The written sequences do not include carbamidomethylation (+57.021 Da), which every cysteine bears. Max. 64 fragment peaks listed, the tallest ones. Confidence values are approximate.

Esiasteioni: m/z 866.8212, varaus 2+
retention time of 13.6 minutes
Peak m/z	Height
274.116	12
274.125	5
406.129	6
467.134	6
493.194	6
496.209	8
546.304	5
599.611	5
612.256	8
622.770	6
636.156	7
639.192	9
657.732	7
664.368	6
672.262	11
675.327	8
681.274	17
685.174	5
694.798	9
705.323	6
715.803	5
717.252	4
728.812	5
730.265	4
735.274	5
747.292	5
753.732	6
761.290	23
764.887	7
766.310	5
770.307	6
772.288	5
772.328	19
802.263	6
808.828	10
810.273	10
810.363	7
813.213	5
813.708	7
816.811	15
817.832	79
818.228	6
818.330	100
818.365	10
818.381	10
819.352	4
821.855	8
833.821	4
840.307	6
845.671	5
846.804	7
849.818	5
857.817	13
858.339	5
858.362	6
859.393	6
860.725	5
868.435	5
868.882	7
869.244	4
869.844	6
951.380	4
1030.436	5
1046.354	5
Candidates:
- ICS(ph)DEEEDEEKGGR (0.60)
- other (0.40)
Precursor neutral mass: 1731.628 Da
Ions assigned:
y5 546.304
y12++ 730.265
y13++ 810.273
b2 274.125
y9-H2O 1030.436
y12-H3PO4++ 681.274
y13-H3PO4++ 761.290
precursor-H3PO4++ 817.832
precursor-H2O++ 857.817
precursor-H3PO4++ 13C 818.330

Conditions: The sample originates from Homo sapiens. The proteins had been digested by trypsin. Instrument | autoflex.